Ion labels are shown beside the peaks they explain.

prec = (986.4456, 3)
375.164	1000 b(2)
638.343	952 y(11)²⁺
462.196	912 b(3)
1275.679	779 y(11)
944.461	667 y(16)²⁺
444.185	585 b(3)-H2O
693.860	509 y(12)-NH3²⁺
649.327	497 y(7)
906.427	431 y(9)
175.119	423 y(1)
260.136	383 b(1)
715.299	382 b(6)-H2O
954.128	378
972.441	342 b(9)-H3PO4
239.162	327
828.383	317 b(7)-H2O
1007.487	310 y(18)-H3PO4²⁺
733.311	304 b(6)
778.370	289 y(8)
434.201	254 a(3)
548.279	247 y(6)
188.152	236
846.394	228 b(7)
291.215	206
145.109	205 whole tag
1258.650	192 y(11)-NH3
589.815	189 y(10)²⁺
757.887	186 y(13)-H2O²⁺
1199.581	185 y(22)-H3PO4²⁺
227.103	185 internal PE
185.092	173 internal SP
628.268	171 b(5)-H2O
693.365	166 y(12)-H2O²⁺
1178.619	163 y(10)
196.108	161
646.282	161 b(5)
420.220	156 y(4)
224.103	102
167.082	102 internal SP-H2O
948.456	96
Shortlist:
#1 (+144.10)-DDSPSSLGS(+79.97)PEEEQPK(+144.10)QETGASASR (prob. 99%)
Elemental formula: C111[13C]6H190N33[15N]2O52P | Calculated mass: 2956.3179 Da | Precursor neutral mass: 2956.315 Da | Stretches of unproven order: P4-S5, G8-S9, P10-Q14, G20-A21, S22-S24

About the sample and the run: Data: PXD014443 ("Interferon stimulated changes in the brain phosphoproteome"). The sample was sourced from Mus musculus. Sample details: material: primary astrocytes; extract: singly phosphorylated peptides; fraction: 2. Digestion: trypsin. MS instrument: Q Exactive.